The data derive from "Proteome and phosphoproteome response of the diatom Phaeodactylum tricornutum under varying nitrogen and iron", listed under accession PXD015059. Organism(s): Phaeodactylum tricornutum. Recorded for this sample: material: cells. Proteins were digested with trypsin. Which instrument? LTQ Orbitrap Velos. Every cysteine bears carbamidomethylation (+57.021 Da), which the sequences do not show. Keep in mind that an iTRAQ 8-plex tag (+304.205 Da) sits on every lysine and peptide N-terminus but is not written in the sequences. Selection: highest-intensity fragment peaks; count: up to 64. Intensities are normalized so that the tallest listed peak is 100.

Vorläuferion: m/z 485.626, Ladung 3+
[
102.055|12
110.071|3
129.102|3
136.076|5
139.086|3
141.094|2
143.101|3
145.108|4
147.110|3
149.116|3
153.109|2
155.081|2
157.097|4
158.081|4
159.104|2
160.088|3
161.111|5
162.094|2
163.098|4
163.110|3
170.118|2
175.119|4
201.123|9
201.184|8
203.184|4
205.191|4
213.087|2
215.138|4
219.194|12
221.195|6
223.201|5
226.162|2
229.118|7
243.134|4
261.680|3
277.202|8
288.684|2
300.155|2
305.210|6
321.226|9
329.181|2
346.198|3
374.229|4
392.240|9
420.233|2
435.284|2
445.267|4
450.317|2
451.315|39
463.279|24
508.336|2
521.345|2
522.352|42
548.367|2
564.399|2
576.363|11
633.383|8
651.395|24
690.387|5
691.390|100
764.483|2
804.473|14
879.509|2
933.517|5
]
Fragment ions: y1 +K 451.315, y1^2 226.162, y2 +A 522.352, y2^2 261.680, y3 +E 651.395, y4 +I 764.483, y5 +D 879.509, b1 +S 392.240, b2 +A 463.279, b3 +L 576.363, b4 +D 691.390, b5 +I 804.473, b6 +E 933.517, y3-H2O 633.383, y4-NH3^2 374.229, b2-H2O 445.267, a2 435.284, a3 548.367, internal-LD-CO 201.123, internal-IE-CO 215.138, internal-LD 229.118, internal-IE 243.134, internal-ALD 300.155, E immonium 102.055, cleaved tag 305.210
Sequence: SALDIEAK, very high
Mods: only the fixed ones
Explained intensity: 70%
Cleavages seen: 7 of 7
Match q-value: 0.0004
From protein: Pyruvate kinase (PK4, Q2TSW7)
Position in protein: 408-415
Protein's organism: Phaeodactylum tricornutum
Order taken from the database: none